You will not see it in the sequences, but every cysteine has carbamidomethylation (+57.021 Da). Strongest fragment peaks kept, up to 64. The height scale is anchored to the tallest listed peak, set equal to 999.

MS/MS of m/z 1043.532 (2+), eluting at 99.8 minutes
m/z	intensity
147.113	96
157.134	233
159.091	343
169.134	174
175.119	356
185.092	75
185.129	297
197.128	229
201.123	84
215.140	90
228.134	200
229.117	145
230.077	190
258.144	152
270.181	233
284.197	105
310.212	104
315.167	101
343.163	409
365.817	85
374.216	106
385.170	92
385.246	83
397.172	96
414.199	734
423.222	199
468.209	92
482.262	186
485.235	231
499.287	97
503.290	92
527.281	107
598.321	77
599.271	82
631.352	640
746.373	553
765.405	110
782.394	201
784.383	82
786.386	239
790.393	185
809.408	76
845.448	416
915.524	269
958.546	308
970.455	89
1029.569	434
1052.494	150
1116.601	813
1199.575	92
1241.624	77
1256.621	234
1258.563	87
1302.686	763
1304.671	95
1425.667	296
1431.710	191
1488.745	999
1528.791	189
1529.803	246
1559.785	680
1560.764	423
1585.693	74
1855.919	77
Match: AINDLAGEWSALVDQSQLR [0.99]
Mods: none
Calculated monoisotopic mass: 2085.0491 Da
Explained intensity: 60%
Bonds covered: 12 of 18
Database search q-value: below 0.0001
Protein: STAS/SEC14 domain-containing protein (MXAN_6351, Q1CYP8)
Protein positions: 37-55
Organism: Myxococcus xanthus
Fragment matches:
157.134 a2
159.091 imm(W)
175.119 y1
185.129 b2
201.123 DL-28 internal
228.134 IN internal
229.117 DL internal
230.077 ND internal
284.197 ALV internal
343.163 IND internal
397.172 b4-17
414.199 b4
499.287 a5
503.290 y4
527.281 b5
598.321 b6
631.352 y5
746.373 y6
784.383 b8
845.448 y7
970.455 b9
1029.569 y9
1116.601 y10
1241.624 b12
1302.686 y11
1488.745 y13
1559.785 y14
Likely interfering peptide: NPAGVFHYADEGWVCPEFFDTLSDAQR (3+), giving y3 374.216, y10 1199.575, y12 1425.667, y13 1585.693

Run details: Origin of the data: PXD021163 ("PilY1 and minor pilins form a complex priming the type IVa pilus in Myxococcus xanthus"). Material from Myxococcus xanthus DK 1622 was analysed. Sample conditions: strain: DK1622 derivative. Proteins were digested with trypsin. Acquisition was done on Q Exactive.